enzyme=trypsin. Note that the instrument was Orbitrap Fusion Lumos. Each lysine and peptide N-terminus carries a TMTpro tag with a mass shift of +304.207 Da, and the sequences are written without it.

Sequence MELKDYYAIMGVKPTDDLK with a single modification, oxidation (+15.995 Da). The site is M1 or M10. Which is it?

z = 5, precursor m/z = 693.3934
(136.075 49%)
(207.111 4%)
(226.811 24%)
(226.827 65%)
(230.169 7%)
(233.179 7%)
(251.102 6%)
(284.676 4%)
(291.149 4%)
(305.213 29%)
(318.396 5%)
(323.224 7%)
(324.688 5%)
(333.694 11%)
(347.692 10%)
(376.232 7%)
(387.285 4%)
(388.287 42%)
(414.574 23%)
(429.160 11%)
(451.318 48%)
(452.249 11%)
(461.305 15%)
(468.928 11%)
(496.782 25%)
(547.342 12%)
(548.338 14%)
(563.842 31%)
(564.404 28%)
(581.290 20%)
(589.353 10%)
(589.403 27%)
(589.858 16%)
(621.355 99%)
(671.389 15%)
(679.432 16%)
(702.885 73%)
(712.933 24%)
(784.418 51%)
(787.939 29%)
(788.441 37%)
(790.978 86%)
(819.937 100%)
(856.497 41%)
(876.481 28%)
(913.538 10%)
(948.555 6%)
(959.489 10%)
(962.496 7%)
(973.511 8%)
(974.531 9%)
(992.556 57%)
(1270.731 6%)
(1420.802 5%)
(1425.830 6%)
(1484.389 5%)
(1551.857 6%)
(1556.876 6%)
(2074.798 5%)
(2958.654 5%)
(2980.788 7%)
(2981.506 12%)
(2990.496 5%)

Ion(s) b5^2+ at 621.355, b6^2+ at 702.885 and b8^2+ at 819.937: match for M1, no match for M10. M1 carries the modification: M[Oxidation]ELKDYYAIMGVKPTDDLK.

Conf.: secure
Labelled peaks:
y1 451.318
y2 564.404
y3 679.432
y6 992.556
y6^2+ 496.782
y7^2+ 712.933
y9^2+ 790.978
y10^2+ 856.497
y12^2+ 948.555
b1 452.249
b2 581.290
b4^2+ 563.842
b5^2+ 621.355
b6^2+ 702.885
b7^2+ 784.418
b8^2+ 819.937
b9^2+ 876.481
int(PTDD) 429.160
int(KD) 548.338
Imm-Y 136.075
cleaved tag 305.213